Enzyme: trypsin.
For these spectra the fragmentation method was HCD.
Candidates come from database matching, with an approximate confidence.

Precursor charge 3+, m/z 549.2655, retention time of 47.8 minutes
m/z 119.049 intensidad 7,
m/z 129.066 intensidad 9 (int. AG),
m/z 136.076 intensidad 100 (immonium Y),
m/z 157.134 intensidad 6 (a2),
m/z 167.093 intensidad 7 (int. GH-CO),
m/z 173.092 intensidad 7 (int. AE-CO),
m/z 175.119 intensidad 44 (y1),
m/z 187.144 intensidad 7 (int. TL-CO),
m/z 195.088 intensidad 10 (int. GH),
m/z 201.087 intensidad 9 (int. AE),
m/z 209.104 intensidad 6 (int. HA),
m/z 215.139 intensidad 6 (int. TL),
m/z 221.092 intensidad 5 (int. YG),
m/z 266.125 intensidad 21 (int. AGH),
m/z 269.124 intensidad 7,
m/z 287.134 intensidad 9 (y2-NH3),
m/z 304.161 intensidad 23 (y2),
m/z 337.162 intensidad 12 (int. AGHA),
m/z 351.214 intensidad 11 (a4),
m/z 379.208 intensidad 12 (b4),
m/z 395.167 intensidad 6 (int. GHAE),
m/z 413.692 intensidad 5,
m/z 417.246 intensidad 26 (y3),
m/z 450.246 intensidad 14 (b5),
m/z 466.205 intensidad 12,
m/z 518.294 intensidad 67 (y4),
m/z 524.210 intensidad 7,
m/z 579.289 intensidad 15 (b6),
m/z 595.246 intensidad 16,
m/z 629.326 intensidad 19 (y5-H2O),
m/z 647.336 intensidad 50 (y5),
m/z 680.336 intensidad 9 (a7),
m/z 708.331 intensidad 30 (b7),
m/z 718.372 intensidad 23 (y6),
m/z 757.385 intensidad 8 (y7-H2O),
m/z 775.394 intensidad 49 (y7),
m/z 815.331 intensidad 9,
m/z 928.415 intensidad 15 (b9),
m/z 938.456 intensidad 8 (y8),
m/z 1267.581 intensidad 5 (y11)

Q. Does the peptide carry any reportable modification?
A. None.

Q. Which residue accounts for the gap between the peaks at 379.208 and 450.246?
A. Gap 71.038: alanine (A), residue mass 71.037.

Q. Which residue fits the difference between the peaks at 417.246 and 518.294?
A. The separation is 101.048, consistent with threonine (T) at residue mass 101.048.

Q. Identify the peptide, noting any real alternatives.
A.
1) IAGHAEEYGAETLER (confident, 99%)

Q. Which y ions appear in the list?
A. y1, y2, y3, y4, y5, y6, y7, y8 and y11.

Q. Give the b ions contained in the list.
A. b4, b5, b6, b7 and b9.

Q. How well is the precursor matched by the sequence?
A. Error in ppm: +0.2 (calculated m/z 549.2654).

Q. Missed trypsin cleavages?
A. No missed cleavages.